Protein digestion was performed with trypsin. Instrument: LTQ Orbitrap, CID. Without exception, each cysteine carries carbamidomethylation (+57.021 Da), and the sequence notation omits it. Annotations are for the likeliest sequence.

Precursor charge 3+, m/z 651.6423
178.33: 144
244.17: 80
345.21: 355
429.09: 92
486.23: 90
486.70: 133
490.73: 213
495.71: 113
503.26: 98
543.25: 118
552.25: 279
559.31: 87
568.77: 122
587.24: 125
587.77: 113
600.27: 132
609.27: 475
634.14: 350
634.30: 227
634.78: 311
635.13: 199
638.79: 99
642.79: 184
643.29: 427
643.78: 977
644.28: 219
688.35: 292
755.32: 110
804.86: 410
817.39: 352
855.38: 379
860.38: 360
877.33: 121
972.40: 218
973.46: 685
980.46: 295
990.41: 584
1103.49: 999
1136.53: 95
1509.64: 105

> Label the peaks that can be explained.
244.17: y2 +PK, 345.21: y3 +T, 559.31: y5 +DV, 688.35: y6 +E, 817.39: y7 +E, 980.46: y8 +Y, 490.73: y8 2+, 860.38: b8, 973.46: b9 +I, 1136.53: b10 +Y, 1509.64: b13 +EED

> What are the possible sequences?
NPAYEIGDIYEEDVTPK (confidence 99%)

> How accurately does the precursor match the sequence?
Calculated m/z 651.6423 implies an error of 0.0 ppm.

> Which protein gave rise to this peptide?
Transcription termination/antitermination protein NusA (nusA, A0A6G4QKM0), residues 85 to 101; number of other genes with the same peptide: 1.

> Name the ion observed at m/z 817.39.
The ion y7 accounts for m/z 817.39: the last 7 residues (EEDVTPK), charge 1+.